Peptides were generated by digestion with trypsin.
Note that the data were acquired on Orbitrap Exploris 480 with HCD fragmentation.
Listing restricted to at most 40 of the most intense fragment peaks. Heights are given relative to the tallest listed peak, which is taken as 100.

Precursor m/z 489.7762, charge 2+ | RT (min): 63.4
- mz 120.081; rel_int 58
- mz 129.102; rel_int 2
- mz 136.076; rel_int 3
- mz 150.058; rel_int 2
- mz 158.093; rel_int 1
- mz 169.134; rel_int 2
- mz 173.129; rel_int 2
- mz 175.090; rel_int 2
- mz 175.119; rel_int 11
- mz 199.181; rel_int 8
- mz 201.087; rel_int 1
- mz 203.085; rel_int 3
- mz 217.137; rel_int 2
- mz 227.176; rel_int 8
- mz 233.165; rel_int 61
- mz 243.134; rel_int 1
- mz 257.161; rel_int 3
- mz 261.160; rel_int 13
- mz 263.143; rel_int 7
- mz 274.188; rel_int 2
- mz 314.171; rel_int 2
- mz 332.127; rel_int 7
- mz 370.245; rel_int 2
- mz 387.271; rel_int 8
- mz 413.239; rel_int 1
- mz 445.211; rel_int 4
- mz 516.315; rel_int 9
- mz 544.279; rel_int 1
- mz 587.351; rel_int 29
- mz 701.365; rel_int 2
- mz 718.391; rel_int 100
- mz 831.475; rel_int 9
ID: FIMAELVR (confidence 0.99)
Intensity explained: 90%
Bonds covered: 7 of 7
Precursor neutral mass: 977.538 Da
Residues whose order the peaks leave open: none
Ions assigned:
718.39 → y6
233.17 → a2
120.08 → imm. F
587.35 → y5
261.16 → b2
175.12 → y1
516.32 → y4
831.48 → y7
387.27 → y3
332.13 → int(MAE)
445.21 → int(IMAE)
257.16 → y2-NH3
203.09 → int(MA)
175.09 → int(MA-CO)
314.17 → int(AEL)
701.37 → y6-NH3
370.25 → y3-NH3
274.19 → y2
158.09 → y1-NH3
413.24 → int(AELV)
201.09 → int(AE)
243.13 → int(EL)